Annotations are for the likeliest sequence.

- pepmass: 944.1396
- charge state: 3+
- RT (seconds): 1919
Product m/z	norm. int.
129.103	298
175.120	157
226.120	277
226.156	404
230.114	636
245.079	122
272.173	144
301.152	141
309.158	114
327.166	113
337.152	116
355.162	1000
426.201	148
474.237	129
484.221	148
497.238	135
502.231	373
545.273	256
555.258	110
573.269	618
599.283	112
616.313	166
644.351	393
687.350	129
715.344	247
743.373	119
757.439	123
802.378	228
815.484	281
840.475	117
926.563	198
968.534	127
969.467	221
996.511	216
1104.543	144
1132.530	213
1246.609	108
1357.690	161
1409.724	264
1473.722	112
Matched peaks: 175.12 y1 | 245.08 b2 | 272.17 y2 | 644.35 y5 | 743.37 b6 | 757.44 y6 | 840.48 y7-CH4SO | 968.53 y8-CH4SO | 969.47 b8 | 1104.54 a9 | 1132.53 b9 | 1357.69 b11 | 1409.72 y12-CH4SO | 1473.72 y12
Match: DEVDRKPEYPKPDTQQM(+15.99)IPFQPR
Confidence in the match: fairly high, 90%
Mass error: +7.6 ppm | Bond coverage: 9 of 22 | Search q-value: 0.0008 | From protein: Cleavage stimulation factor subunit 3 (CSTF3, Q12996) | Position in protein: 573-595 | Protein's organism: Homo sapiens | Measured neutral mass: 2829.397 Da | Order not shown by the fragments: D1-E2, V3-K6, P7-E8, P10-K11, P12-M17, P19-Q21

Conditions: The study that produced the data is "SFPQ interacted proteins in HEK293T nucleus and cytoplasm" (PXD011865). Species: Homo sapiens. The digesting enzyme was trypsin. Acquisition: HCD on LTQ Orbitrap Elite.